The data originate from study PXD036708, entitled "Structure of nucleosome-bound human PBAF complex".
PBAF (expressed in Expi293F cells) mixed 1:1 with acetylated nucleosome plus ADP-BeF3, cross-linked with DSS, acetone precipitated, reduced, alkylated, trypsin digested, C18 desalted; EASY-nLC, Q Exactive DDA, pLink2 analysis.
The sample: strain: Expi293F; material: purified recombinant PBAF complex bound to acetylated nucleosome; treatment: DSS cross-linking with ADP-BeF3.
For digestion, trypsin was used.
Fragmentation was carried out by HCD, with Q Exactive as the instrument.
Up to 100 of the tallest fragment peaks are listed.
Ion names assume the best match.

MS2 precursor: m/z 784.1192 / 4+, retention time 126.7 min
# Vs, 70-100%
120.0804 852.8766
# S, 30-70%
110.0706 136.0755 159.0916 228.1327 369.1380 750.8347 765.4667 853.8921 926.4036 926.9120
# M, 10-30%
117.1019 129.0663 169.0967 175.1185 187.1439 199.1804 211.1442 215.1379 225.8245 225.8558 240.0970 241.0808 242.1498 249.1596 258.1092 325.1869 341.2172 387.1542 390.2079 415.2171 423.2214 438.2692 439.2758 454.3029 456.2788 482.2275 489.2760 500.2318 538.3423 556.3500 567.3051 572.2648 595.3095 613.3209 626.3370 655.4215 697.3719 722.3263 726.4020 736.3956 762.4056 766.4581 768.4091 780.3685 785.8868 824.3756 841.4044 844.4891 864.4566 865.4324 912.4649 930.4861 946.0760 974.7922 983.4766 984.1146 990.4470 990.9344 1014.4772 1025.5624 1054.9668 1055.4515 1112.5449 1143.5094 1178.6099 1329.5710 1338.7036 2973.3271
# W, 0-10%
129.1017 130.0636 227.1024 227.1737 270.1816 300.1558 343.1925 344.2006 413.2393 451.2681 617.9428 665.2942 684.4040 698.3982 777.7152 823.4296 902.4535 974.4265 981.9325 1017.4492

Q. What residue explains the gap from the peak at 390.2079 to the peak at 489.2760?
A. The step is 99.0681; valine (V) has residue mass 99.0684 and matches it.

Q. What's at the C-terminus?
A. Arginine (R)

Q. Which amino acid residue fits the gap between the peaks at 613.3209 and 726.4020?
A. Spacing 113.0811 -> leucine or isoleucine (L/I), residue mass 113.0841.

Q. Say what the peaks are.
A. 110.0706: imm H; 120.0804: imm F; 129.0663: internal-GA; 159.0916: imm W; 175.1185: y1; 199.1804: internal-LL-28; 227.1737: internal-LL; 228.1327: internal-VGA; 240.0970: internal-EQ-18; 241.0808: b2-18; 242.1498: internal-QL; 258.1092: internal-EQ; 300.1558: internal-LDA; 369.1380: b3-18; 387.1542: b3; 390.2079: y4; 413.2393: internal-LLDA; 482.2275: b4-18; 489.2760: y5; 500.2318: b4; 572.2648: y11^2; 595.3095: b5-18; 613.3209: b5; 617.9428: y17^3; 626.3370: y6; 665.2942: y12^2; 697.3719: y7; 722.3263: y13^2; 726.4020: b6; 750.8347: y14^2; 768.4091: y8; 823.4296: b7-18; 824.3756: y15^2; 852.8766: y16^2; 912.4649: b8; 926.4036: y17^2; 926.9120: y17^2+i; 981.9325: y18-17^2; 990.4470: y18^2; 1014.4772: y10; 1025.5624: b9; 1054.9668: y19^2; 1143.5094: y11

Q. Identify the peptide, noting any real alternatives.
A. EEQLLLDAIEQFGFGNWEDMAAHVGASR (98%)

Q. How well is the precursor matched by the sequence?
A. The deviation from the calculated m/z of 784.1226 is -4.3 ppm.

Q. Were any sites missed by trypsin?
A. No site was missed.

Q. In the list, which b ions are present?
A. b3, b4, b5, b6, b8 and b9.